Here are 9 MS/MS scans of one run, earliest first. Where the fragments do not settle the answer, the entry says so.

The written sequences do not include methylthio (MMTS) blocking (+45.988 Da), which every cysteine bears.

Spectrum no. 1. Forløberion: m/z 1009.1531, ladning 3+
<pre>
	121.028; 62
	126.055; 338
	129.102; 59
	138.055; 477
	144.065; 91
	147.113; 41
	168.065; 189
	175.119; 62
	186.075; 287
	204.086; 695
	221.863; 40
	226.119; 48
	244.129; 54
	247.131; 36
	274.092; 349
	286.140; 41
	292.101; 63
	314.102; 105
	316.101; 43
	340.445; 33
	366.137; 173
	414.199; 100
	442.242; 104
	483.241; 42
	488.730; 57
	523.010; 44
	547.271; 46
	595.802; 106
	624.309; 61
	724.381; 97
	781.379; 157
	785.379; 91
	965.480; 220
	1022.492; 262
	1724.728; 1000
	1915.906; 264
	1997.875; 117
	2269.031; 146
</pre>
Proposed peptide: GP(+15.99)GGSKGDIGPQGPTGPAGSSGPAGPSGPGGAP(+15.99)GPR
Reliability: doubtful
Ion assignments: y1 (175.119) | y4 (442.242) | y8 (724.381) | y11 (965.480) | y11++ (483.241) | y12 (1022.492) | y13++ (547.271) | y14++ (595.802) | y15++ (624.309) | b9 (785.379) | b23-NH3 (1915.906) | int. GPA (226.119) | int. GDI (286.140)

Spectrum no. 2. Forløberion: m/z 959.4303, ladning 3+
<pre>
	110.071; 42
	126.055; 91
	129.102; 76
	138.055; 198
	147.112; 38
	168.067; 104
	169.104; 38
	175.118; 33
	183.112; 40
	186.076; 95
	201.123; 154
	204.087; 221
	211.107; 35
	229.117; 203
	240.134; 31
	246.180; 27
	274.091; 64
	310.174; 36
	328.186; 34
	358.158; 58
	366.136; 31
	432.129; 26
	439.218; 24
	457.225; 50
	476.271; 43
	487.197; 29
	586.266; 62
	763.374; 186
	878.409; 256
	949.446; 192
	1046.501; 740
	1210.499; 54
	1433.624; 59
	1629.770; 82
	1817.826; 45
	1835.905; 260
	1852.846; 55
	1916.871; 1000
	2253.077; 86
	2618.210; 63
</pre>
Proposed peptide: EVVEEVEKEQEN(+0.98)GSGDAPAN(+0.98)GTETEVK
Reliability: leaning
Could also be: EVVEEVEKEQENGSGDAPAN(+0.98)GTETEVK picked at isotope +1, doubtful; EVVEEVEKEQ(+0.98)ENGSGDAPAN(+0.98)GTETEVK, doubtful
Protein: Parathymosin (EOD39_17499, A0A444V399)
Ion assignments, assuming the first: y1 (147.112) | y2 (246.180) | y4 (476.271) | y7 (763.374) | y8 (878.409) | y9 (949.446) | y10 (1046.501) | y15 (1433.624) | b2 (229.117) | b3 (328.186) | b4 (457.225) | b5 (586.266) | y1-H2O (129.102) | b2-H2O (211.107) | b3-H2O (310.174) | b4-H2O (439.218) | a2 (201.123) | int. APA (240.134) | int. VEE (358.158)

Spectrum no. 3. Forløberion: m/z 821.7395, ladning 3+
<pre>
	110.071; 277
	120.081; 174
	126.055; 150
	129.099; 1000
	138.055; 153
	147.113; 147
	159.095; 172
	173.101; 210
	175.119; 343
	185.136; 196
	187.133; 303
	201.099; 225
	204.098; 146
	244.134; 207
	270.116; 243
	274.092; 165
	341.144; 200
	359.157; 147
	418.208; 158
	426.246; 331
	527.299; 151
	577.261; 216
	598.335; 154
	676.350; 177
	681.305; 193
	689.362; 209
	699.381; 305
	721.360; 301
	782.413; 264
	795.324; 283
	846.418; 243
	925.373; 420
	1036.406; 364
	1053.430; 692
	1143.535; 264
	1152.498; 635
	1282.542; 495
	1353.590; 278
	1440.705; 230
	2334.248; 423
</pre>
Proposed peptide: ADDKFMSVKPN(+0.98)GQVVM(+15.99)TATPPGR
Reliability: fairly confident
Could also be: ADDKFMSVKPNGQ(+0.98)VVM(+15.99)TATPPGR, doubtful
Protein: Fascin (EOD39_12143, A0A444UM68)
Ion assignments, assuming the first: y1 (175.119) | y4 (426.246) | y5 (527.299) | y6 (598.335) | y7 (699.381) | y8 (846.418) | y14++ (721.360) | b5 (577.261) | b7 (795.324) | y8-CH4SO (782.413) | y14-CH4SO++ (689.362) | int. DDK (359.157) | immonium F (120.081)

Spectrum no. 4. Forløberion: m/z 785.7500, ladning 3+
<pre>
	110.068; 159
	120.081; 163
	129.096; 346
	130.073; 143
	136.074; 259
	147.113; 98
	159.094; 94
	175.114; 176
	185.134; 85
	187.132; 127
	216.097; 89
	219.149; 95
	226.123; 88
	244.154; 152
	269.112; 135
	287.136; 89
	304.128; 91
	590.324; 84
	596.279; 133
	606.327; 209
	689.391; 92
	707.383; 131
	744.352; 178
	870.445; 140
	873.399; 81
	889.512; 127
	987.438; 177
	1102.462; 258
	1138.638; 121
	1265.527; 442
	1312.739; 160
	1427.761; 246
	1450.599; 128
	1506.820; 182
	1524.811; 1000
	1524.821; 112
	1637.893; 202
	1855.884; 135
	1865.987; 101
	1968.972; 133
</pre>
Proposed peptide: VFNQEVLPN(+0.98)GKTHSIVGTAVSR picked at isotope +1
Reliability: doubtful
Could also be: VFN(+0.98)QEVLPN(+0.98)GKTHSIVGTAVSR, doubtful; VFNQ(+0.98)EVLPN(+0.98)GKTHSIVGTAVSR, doubtful
Protein: Apolipoprotein D (EOD39_8669, A0A662YZ15)
Ion assignments, assuming the first: y6 (590.324) | y7 (689.391) | y9 (889.512) | y13 (1312.739) | y14 (1427.761) | y15 (1524.811) | y16 (1637.893) | y18 (1865.987) | y15-H2O (1506.820) | a2 (219.149) | immonium F (120.081)

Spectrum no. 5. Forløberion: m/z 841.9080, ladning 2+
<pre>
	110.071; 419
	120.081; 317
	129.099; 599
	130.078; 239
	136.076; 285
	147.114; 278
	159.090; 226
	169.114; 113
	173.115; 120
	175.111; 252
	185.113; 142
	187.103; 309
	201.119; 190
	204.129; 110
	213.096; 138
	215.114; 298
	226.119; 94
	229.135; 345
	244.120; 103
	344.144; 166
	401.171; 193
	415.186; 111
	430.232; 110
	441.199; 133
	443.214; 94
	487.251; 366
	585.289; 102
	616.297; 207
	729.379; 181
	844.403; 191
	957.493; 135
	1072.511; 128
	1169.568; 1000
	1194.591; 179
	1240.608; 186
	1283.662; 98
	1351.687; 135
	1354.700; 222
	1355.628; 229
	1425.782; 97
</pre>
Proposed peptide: VDIDAPDIDIEGPEGK
Reliability: leaning
Ion assignments: y1 (147.114) | y4 (430.232) | y5 (487.251) | y6 (616.297) | y7 (729.379) | y8 (844.403) | y9 (957.493) | y10 (1072.511) | y11 (1169.568) | y11++ (585.289) | y12 (1240.608) | y13 (1355.628) | b4 (443.214) | int. DID (344.144) | int. DIDA (415.186) | int. PDID (441.199)

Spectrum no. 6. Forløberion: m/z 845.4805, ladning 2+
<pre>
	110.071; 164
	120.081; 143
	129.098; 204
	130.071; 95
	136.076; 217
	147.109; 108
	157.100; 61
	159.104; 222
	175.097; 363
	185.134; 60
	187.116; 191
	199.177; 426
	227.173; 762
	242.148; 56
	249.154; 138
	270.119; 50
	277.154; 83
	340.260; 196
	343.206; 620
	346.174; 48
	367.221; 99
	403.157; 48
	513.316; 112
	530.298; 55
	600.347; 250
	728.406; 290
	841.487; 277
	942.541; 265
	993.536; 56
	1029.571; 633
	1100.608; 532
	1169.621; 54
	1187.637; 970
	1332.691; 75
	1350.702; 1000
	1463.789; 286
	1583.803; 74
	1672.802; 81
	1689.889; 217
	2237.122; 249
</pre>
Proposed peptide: unknown

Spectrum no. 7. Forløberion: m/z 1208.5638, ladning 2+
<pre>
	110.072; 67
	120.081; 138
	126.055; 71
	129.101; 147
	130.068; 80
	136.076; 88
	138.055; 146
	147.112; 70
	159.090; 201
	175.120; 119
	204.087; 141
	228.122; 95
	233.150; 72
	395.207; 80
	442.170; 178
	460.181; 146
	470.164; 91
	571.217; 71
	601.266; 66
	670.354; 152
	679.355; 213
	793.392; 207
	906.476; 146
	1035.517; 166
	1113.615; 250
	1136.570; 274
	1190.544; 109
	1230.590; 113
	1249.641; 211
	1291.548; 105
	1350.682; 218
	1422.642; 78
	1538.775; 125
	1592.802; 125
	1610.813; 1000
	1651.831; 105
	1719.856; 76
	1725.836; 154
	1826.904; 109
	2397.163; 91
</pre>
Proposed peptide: EDGWTTDPYTLTEINGNLYGR picked at isotope +1
Reliability: confident
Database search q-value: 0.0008
Ion assignments: y1 (175.120) | y3 (395.207) | y6 (679.355) | y7 (793.392) | y8 (906.476) | y9 (1035.517) | y10 (1136.570) | y11 (1249.641) | y12 (1350.682) | y14 (1610.813) | y15 (1725.836) | y16 (1826.904) | y14-H2O (1592.802) | b4-H2O (470.164) | b5-H2O (571.217) | int. DGWT (460.181) | immonium Y (136.076) | immonium W (159.090)

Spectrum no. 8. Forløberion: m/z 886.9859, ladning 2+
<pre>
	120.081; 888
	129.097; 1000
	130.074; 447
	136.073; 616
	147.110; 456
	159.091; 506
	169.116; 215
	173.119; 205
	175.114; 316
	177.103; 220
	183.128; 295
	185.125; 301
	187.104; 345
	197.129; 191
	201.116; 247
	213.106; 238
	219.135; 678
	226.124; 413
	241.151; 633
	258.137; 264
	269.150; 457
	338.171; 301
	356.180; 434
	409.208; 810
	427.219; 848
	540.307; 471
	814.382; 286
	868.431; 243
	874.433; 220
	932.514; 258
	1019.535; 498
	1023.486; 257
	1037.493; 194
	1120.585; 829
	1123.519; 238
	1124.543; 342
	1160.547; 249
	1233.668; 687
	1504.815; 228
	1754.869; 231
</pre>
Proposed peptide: (+26.02)-ELSALLTSTTQDLVQK
Reliability: tentative
Ion assignments: y8 (932.514) | y9 (1019.535) | y10 (1120.585) | y11 (1233.668) | y14 (1504.815) | b2 (269.150) | b3 (356.180) | b4 (427.219) | b5 (540.307) | b3-H2O (338.171) | b4-H2O (409.208)

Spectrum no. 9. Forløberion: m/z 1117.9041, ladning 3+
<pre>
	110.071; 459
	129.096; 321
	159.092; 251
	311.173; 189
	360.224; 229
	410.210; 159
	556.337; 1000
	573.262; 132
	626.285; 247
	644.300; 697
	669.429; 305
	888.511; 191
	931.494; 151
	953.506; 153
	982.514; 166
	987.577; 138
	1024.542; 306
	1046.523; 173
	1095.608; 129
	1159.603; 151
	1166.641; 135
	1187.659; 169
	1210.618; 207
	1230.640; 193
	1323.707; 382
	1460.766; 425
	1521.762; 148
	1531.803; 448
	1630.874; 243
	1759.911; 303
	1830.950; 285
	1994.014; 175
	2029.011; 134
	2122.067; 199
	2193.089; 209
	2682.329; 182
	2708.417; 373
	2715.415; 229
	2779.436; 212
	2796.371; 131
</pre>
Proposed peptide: no confident match

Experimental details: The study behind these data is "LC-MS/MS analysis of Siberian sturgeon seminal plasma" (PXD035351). The sample was prepared from Acipenser baerii. Proteomic characterisation of seminal plasma from mature male Siberian sturgeon after hormone-induced spermiation, combining gel-free LC-MS/MS with 2DE and blue native/SDS-PAGE. There are no experimental groups; six males were sampled and each sample was acquired over several MS1 scan ranges. Sample conditions: material: seminal plasma; treatment: LH-RH injection. Proteolysis was carried out with trypsin. For these measurements the instrument was Orbitrap Exploris 480.